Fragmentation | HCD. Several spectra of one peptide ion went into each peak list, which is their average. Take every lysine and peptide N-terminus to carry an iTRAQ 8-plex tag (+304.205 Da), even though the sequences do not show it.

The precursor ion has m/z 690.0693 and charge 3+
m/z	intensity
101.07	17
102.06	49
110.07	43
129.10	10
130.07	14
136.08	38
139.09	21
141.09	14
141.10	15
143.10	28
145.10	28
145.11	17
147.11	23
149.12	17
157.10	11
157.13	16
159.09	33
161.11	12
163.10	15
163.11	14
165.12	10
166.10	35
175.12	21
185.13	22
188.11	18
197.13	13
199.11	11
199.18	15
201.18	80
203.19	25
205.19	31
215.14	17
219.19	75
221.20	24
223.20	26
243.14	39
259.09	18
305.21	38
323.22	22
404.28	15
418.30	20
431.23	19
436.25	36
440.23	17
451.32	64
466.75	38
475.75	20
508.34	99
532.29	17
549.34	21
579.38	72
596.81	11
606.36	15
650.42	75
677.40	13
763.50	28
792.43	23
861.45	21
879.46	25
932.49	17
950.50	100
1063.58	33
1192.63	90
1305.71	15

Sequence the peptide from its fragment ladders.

Neutral precursor mass: 2067.186 Da, from m/z 690.0693 at charge 3+.

y fragments, read from the C-terminus, starting with one water and one proton (19.018):
y1 451.32: +432.30 = K(+304.21)
y2 508.34: +57.02 = G
y3 579.38: +71.04 = A
y4 650.42: +71.04 = A
y5 763.50: +113.08 = L/I
How far from the last y ion to MH+? 1304.69 = a gap that this step does not resolve

b ions, from the N-terminus, starting at a proton (1.007):
b1 436.25: +435.24 = M with the terminal +304.21
b2 549.34: +113.09 = L/I
b3 606.36: +57.02 = G
b4 677.40: +71.04 = A
b5 792.43: +115.03 = D
b6 879.46: +87.03 = S
b7 950.50: +71.04 = A
b8 1063.58: +113.08 = L/I
b9 1192.63: +129.05 = E
b10 1305.71: +113.08 = L/I

The matched peptide is MLGADSALEIIAAGK, calculated mass 2067.186 Da. Telling L from I takes more than these masses.

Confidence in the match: 99%
Interpreted peaks:
- 102.06: immonium E
- 305.21: whole tag
- 436.25: b1
- 451.32: y1
- 508.34: y2
- 549.34: b2
- 579.38: y3
- 606.36: b3
- 650.42: y4
- 677.40: b4
- 763.50: y5
- 792.43: b5
- 861.45: b6-H2O
- 879.46: b6
- 932.49: b7-H2O
- 950.50: b7
- 1063.58: b8
- 1192.63: b9
- 1305.71: b10